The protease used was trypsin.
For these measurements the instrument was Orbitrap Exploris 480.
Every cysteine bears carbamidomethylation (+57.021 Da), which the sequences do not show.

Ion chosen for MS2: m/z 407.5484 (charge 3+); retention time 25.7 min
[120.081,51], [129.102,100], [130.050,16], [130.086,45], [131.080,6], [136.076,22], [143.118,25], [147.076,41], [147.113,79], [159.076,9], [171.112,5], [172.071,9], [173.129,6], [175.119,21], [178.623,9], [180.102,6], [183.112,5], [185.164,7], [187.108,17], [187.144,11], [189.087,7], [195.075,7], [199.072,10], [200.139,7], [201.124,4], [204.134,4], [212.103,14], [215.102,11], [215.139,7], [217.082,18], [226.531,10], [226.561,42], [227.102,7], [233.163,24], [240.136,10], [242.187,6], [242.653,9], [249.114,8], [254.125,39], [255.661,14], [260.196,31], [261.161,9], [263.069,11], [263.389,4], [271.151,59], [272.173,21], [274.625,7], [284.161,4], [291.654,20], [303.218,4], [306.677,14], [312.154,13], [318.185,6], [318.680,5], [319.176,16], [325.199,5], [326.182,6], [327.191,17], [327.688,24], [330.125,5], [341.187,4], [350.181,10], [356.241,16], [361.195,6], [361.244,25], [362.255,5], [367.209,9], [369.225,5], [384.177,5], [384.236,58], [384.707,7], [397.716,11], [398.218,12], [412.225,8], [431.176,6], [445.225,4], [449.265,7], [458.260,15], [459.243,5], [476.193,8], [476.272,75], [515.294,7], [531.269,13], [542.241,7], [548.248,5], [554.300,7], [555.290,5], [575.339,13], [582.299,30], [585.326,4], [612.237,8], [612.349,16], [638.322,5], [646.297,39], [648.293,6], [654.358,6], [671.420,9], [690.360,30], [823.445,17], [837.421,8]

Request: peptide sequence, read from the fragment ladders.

The precursor ion (m/z 407.5484, charge 3+) has a neutral mass of 1219.623 Da.

y ions read from the C-terminal end; the starting point is water plus a proton (19.018):
y1 147.113: +128.095 = K
y2 260.196: +113.083 = L/I
y3 361.244: +101.048 = T
y4 476.272: +115.028 = D
y5 575.339: +99.067 = V
y6 690.360: +115.021 = D
MH+ exceeds the last y ion by 530.27, corresponding to an unresolved gap

From the N-terminus, the b series, with one proton (1.007) as its origin:
b2 271.151: +270.144 = a mass that would fit N + R
b3 384.236: +113.085 = L/I
b4 531.269: +147.033 = M(+15.99)
b5 646.297: +115.028 = D

From these steps alone: {270.144}LM(ox)DVDTLK. Read L as L or I.

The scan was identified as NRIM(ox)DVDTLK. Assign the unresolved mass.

270.144 = NR (calculated 270.144)
Calculated mass 1219.623 Da; observed 1219.623 Da.

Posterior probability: 99%
Annotation: {"y_1-H2O": 129.102, "y_1-NH3": 130.086, "y_1": 147.113, "y_2-H2O": 242.187, "b_2-NH3": 254.125, "y_2": 260.196, "b_2": 271.151, "a_3": 356.241, "y_3": 361.244, "b_3-NH3": 367.209, "b_3": 384.236, "int(DVDT)": 431.176, "y_4-H2O": 458.260, "y_4-NH3": 459.243, "y_4": 476.272, "b_4": 531.269, "y_5": 575.339, "b_5-CH4SO": 582.299, "b_5": 646.297, "y_6": 690.360}